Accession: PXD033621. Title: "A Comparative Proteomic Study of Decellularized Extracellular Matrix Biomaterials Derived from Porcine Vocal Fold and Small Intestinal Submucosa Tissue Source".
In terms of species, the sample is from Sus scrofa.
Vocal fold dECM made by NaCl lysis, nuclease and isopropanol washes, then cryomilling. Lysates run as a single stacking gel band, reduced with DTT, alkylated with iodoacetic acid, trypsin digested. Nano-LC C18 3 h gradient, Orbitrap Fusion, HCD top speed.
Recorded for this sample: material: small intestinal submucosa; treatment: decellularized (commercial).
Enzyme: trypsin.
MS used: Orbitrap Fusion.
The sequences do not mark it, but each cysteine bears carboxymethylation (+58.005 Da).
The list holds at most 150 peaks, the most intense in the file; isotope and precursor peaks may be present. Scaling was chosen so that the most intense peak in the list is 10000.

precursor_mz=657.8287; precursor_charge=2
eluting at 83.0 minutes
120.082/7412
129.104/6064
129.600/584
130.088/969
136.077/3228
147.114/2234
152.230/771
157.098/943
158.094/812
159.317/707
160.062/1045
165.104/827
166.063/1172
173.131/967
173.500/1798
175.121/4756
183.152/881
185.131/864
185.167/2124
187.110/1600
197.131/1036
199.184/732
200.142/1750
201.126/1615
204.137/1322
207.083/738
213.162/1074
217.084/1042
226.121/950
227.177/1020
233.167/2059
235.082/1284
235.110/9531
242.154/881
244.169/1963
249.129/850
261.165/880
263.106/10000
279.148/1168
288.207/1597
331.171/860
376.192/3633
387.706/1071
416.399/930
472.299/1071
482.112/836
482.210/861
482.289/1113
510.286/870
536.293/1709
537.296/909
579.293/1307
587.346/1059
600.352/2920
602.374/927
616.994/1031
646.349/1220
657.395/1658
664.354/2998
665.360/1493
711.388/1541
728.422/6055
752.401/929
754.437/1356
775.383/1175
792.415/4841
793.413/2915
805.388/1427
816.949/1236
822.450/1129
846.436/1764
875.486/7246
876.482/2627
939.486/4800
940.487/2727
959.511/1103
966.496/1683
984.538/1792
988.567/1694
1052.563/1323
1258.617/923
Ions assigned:
- immonium F, 120.082
- y(1)-NH3, 158.094
- y(1), 175.121
- a(2), 235.110
- b(2), 263.106
- y(2), 288.207
- b(3), 376.192
- y(6)-H2O^2+, 387.706
- y(4), 536.293
- y(4) 13C, 537.296
- y(5)-CH4SO, 600.352
- y(5)-H2O, 646.349
- y(5), 664.354
- y(5) 13C, 665.360
- y(6)-NH3, 775.383
- y(6), 792.415
- y(6) 13C, 793.413
- y(7)-CH4SO, 875.486
- y(7)-CH4SO 13C, 876.482
- y(7), 939.486
- y(7) 13C, 940.487
- y(8)-CH4SO, 988.567
- y(8), 1052.563
Proposed peptides:
1. DFLFQQTM(+15.99)LR, 0.99
Modifications: oxidation on M8 | Molecular formula: C59H91N15O17S | Calculated monoisotopic mass: 1313.6438 Da | Mass error: -0.7 ppm | Intensity explained: 50% | Bonds covered: 7 of 9 | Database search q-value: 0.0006 | Protein match: Lactoylglutathione lyase (GLO1, A0A8D1JND2)